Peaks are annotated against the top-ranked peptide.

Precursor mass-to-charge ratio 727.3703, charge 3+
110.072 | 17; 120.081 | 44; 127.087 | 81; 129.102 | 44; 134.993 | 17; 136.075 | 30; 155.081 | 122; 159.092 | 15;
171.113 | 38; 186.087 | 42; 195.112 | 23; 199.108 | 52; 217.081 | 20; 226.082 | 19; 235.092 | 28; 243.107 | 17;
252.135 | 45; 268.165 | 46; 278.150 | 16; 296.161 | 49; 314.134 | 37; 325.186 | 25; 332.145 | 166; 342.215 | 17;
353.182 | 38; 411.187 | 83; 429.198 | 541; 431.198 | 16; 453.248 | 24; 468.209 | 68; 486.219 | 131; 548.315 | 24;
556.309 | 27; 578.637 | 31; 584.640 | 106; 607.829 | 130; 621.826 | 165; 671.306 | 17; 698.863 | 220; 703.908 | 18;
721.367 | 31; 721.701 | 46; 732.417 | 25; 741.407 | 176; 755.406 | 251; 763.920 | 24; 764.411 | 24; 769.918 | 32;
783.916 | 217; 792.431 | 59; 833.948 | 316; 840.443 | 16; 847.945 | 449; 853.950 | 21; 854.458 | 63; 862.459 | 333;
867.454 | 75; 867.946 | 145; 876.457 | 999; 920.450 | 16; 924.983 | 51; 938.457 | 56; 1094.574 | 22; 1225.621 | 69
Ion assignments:
235.092 y2+ +TD
332.145 y3+ +P
429.198 y4+ +P
486.219 y5+ +G
671.306 y7+ +GQ
938.457 y10+ +PGL
556.309 b10++
621.826 b11++ +M
698.863 b13++ +PG
755.406 b14++ +L
783.916 b15++ +G
847.945 b16++ +Q
876.457 b17++ +G
924.983 b18++ +P
217.081 y2-H2O+
314.134 y3-H2O+
411.187 y4-H2O+
468.209 y5-H2O+
920.450 y10-H2O+
1094.574 b10-NH3+
1225.621 b11-NH3+
867.454 b17-H2O++
867.946 b17-NH3++
721.367 p-H2O+++
721.701 p-NH3+++
127.087 internal-PG-CO
155.081 internal-PG
171.113 internal-LG
186.087 internal-GQ
195.112 internal-PP
199.108 internal-PT
243.107 internal-GQG
252.135 internal-GPP
268.165 internal-PGL
278.150 internal-PPT-H2O
296.161 internal-PPT
325.186 internal-PGLG
353.182 internal-GPPT
453.248 internal-PGLGQ
Potential peptides:
1. [Acetyl]-MDRLLRLGGGMPGLGQGPPTD (prob. 0.90)
Molecular formula: C92H154N28O29S2
Matched intensity: 74%
Cleavages seen: 9 of 20
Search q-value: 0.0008
Protein: 26S proteasome non-ATPase regulatory subunit 14 (PSMD14, O00487)
Protein's organism: Homo sapiens
Observed mass: 2179.089 Da
Order not shown by the fragments: M1-G10, P12-G13, T20-D21

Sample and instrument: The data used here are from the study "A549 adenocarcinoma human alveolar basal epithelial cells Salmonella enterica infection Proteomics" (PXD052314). Organisms in this study: Escherichia coli and Homo sapiens. Recorded for this sample: strain: A549; material: cells. The spectra come from peptides that were not subjected to protease digestion. Instrument: Orbitrap Exploris 480; fragmentation: HCD.